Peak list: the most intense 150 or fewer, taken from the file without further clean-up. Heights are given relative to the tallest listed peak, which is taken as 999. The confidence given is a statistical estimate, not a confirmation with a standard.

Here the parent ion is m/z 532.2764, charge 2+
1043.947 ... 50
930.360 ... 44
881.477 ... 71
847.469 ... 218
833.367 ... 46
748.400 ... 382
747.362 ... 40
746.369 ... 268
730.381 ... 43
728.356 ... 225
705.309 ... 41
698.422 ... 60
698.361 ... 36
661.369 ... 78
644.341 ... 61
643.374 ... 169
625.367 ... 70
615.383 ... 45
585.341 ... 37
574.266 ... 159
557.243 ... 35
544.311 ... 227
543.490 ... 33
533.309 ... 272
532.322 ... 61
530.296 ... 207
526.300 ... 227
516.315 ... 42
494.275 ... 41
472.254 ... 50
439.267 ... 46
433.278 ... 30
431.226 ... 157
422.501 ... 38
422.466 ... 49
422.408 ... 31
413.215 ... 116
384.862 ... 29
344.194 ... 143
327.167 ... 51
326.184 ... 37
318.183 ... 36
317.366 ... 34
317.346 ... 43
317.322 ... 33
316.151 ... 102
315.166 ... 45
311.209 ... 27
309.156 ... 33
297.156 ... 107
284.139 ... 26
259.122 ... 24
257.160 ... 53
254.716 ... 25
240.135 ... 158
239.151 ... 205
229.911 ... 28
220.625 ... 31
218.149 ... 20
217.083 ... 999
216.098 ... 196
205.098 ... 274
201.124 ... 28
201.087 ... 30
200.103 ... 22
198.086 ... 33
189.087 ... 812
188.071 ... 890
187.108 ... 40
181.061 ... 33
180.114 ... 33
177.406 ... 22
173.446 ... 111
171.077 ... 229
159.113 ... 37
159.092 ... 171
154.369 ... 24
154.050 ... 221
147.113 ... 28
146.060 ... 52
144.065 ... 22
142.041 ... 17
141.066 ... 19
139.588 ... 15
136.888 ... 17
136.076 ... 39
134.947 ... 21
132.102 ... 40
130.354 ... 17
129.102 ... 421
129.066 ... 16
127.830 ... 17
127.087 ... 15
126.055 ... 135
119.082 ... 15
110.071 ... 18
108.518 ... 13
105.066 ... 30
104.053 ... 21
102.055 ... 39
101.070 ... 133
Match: SEVSQKSLW (very strong, 98%)
Monoisotopic mass: 1062.5346 Da | Explained intensity: 41% | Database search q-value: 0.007 | Neutral mass: 1062.538 Da | Residues the ladder does not order: S1-E2, Q5-S7
Marked peaks: 101.07 imm. Q, 102.06 imm. E, 159.09 imm. W, 189.09 a2, 205.10 y1, 217.08 b2, 297.16 internal-VSQ-H2O, 315.17 internal-VSQ, 316.15 b3, 318.18 y2, 326.18 internal-SQK-H2O, 344.19 internal-SQK, 431.23 internal-SQKS, 644.34 y5-NH3, 661.37 y5, 728.36 b7-H2O, 746.37 b7, 748.40 y6, 847.47 y7

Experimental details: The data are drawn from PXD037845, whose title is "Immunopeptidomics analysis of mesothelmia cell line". Taxonomy: Homo sapiens. HLA class I immunopeptidome of a patient-derived epithelioid mesothelioma cell line, explored to find candidate tumor antigens (cancer testis antigens, endogenous retrovirus-derived and modified peptides) for vaccines. HLA-I peptides were immunoprecipitated from one cell line and fractionated into 10 pooled RP-HPLC fractions, each analysed by LC-MS/MS. Enzyme: none (no digestion step). Instrument used: Orbitrap Fusion.